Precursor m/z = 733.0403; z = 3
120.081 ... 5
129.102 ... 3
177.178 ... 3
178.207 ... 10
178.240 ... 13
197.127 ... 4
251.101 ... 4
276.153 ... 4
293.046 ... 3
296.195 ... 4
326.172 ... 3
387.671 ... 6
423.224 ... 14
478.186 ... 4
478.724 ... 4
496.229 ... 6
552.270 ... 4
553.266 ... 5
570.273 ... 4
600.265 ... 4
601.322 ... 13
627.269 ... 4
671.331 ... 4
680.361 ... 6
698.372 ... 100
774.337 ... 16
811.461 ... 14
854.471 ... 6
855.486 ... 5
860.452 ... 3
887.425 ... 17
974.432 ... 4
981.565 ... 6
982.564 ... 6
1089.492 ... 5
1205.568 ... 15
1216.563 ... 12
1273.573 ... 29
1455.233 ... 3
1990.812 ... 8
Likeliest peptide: RSHDMFLSNQGLLPPIDEK
Confidence: high, 99%
Matched intensity: 72% | Bond coverage: 10 of 18 | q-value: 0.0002 | Measured neutral mass: 2196.099 Da
Peak labels:
120.081 ... 5 Imm-F
129.102 ... 3 y1-H2O
177.178 ... 3 none
178.207 ... 10 none
178.240 ... 13 none
197.127 ... 4 none
251.101 ... 4 none
276.153 ... 4 y2
293.046 ... 3 none
296.195 ... 4 none
326.172 ... 3 int. PID
387.671 ... 6 b6++
423.224 ... 14 int. PPID
478.186 ... 4 none
478.724 ... 4 b8-H2O++
496.229 ... 6 b4
552.270 ... 4 int. PPIDE
553.266 ... 5 none
570.273 ... 4 none
600.265 ... 4 b10-NH3++
601.322 ... 13 y5
627.269 ... 4 b5
671.331 ... 4 none
680.361 ... 6 y6-H2O
698.372 ... 100 y6
774.337 ... 16 b6
811.461 ... 14 y7
854.471 ... 6 none
855.486 ... 5 none
860.452 ... 3 none
887.425 ... 17 b7
974.432 ... 4 none
981.565 ... 6 y9
982.564 ... 6 y9 isotope
1089.492 ... 5 none
1205.568 ... 15 none
1216.563 ... 12 b10
1273.573 ... 29 b11
1455.233 ... 3 none
1990.812 ... 8 none

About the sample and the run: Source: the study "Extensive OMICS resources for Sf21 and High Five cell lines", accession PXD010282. Species in the dataset: Spodoptera frugiperda and Trichoplusia ni. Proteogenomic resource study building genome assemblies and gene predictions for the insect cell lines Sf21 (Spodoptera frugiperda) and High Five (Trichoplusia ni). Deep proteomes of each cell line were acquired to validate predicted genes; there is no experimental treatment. The sample: strain: High Five; material: cells; extract: tryptic peptides, high pH reversed-phase prefractionated; method: MaxQuant Andromeda peak list, HCD FTMS. The proteins were cleaved with trypsin. Fragments with a clear isotope pattern were recalculated as singly charged ions.